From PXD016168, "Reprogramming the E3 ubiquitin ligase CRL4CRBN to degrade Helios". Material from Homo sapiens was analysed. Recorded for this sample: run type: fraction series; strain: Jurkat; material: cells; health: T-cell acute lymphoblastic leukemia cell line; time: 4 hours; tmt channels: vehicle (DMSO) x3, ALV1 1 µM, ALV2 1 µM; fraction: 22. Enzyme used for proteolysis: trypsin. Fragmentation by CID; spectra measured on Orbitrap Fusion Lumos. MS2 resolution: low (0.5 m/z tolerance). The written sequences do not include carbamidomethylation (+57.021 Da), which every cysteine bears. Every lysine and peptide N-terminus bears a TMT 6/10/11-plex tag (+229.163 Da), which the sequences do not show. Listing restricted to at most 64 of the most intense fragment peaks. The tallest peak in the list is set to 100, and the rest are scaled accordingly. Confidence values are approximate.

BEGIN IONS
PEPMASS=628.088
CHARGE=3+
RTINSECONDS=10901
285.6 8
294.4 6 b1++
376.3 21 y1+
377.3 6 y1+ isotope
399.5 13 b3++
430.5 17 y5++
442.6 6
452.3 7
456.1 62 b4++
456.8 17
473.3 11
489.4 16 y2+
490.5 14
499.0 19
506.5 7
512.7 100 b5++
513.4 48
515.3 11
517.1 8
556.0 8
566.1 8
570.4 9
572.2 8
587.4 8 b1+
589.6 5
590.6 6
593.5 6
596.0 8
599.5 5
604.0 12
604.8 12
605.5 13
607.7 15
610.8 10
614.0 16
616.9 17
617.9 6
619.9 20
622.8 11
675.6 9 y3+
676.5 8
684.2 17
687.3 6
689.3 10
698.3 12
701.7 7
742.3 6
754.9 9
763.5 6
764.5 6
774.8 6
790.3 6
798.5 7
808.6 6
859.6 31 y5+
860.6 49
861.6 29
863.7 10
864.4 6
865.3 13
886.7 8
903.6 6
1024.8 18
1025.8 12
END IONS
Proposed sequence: KPILLPSWIK
Reliability: 99%
Chemical formula: C84[13C]12H159N16[15N]3O18 | Calculated monoisotopic mass: 1881.2424 Da | Intensity explained: 32% | Protein match: DNA topoisomerase 2-binding protein 1 (TOPBP1, Q92547) | Location: 164-173 | Measured neutral mass: 1881.242 Da